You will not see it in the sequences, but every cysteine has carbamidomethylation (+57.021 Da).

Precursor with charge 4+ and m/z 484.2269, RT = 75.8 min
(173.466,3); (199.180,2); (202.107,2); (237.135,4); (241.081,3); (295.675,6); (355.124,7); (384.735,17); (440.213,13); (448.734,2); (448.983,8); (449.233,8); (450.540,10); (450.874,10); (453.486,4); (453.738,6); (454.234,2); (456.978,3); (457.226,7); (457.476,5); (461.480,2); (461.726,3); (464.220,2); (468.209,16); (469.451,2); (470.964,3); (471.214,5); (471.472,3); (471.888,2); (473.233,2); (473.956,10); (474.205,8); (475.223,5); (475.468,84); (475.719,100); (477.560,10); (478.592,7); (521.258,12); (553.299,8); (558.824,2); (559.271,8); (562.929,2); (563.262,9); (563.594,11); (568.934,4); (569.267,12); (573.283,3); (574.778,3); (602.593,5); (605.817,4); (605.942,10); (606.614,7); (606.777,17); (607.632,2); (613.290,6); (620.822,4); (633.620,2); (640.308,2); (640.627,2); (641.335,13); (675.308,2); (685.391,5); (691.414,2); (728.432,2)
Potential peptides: {"EENIVHSYPCDWRTK": "90%"}
Modified residues: only the fixed ones
Formula: C84H124N24O27S
Calculated mass: 1932.8788 Da
Explained intensity: 18%
Bonds covered: 6 of 14
Source protein: Isoleucine--tRNA ligase, mitochondrial (Iars2, Q8BIJ6)
Neutral mass: 1932.878 Da
Labelled peaks:
241.08 → b2-H2O+
295.68 → y4++
355.12 → b3-H2O+
450.54 → y10+++
450.87 → y10+++ 13C
468.21 → b4-H2O+
521.26 → y12+++
559.27 → y13+++
563.26 → y8++
606.78 → y9++
675.31 → y10++

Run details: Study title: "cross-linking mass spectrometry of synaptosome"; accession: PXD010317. The sample was sourced from Mus musculus. Sample conditions: run type: fraction series; strain: C57BL/6; material: hippocampus; extract: synaptosome fraction; treatment: DSSO cross-linking; fraction: SCX fraction 19. The enzyme used for digestion was trypsin. Spectra from LTQ Orbitrap Elite, fragmentation method CID.